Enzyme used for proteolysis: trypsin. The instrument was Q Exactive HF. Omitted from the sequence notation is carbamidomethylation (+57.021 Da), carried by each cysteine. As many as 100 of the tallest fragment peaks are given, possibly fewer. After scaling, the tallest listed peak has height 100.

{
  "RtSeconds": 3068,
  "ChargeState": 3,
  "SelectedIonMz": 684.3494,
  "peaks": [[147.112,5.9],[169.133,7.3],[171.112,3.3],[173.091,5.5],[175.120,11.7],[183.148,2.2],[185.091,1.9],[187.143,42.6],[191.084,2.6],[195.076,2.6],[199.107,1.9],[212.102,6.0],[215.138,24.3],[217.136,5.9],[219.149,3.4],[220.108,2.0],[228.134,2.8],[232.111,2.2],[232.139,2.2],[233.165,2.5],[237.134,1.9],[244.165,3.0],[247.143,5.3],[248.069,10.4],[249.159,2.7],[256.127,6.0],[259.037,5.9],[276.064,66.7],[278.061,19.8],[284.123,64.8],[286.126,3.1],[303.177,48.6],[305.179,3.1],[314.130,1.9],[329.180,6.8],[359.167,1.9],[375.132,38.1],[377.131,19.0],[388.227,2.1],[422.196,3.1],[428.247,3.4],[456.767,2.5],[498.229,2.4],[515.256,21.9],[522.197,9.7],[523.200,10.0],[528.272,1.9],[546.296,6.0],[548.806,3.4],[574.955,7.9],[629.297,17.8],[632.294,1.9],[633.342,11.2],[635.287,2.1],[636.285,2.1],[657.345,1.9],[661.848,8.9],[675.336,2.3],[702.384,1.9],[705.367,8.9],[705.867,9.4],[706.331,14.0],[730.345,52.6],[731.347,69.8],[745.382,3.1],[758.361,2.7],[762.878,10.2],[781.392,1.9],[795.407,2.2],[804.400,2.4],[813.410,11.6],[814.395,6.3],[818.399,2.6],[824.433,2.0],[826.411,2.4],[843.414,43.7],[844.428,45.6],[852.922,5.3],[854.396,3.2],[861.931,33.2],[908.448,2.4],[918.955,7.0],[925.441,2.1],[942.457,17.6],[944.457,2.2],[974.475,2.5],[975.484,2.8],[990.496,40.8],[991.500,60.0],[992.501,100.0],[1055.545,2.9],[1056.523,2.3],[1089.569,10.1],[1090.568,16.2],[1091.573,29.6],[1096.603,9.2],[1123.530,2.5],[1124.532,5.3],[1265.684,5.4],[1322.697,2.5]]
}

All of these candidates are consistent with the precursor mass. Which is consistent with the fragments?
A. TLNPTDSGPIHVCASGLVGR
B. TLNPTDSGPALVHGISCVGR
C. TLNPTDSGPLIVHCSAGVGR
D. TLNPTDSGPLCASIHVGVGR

C. b and y ion matches: 16 for A, 14 for B, 21 for C and 17 for D.

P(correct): 99%
Fragment matches: 175.120 is y1 | 232.139 is y2 | 388.227 is y4 | 546.296 is y6 | 706.331 is y7 | 422.196 is y8^2 | 942.457 is y9 | 1055.545 is y10 | 528.272 is y10^2 | 1265.684 is y12 | 633.342 is y12^2 | 1322.697 is y13 | 661.848 is y13^2 | 705.367 is y14^2 | 762.878 is y15^2 | 813.410 is y16^2 | 861.931 is y17^2 | 574.955 is y17^3 | 918.955 is y18^2 | 975.484 is y19^2 | 215.138 is b2 | 329.180 is b3 | 925.441 is y9-NH3 | 804.400 is y16-H2O^2 | 852.922 is y17-H2O^2 | 1091.573 is b11-H2O | 187.143 is a2 | 228.134 is int(AGV) | 705.867 is y14^2 isotope
Further peaks fit a co-eluting peptide: DCVFITNPDQR (2+), giving 276.064 is b2 | 303.177 is y2 | 375.132 is b3 | 515.256 is y4 | 522.197 is b4 | 629.297 is y5 | 635.287 is b5 | 730.345 is y6 | 990.496 is y8 | 1089.569 is y9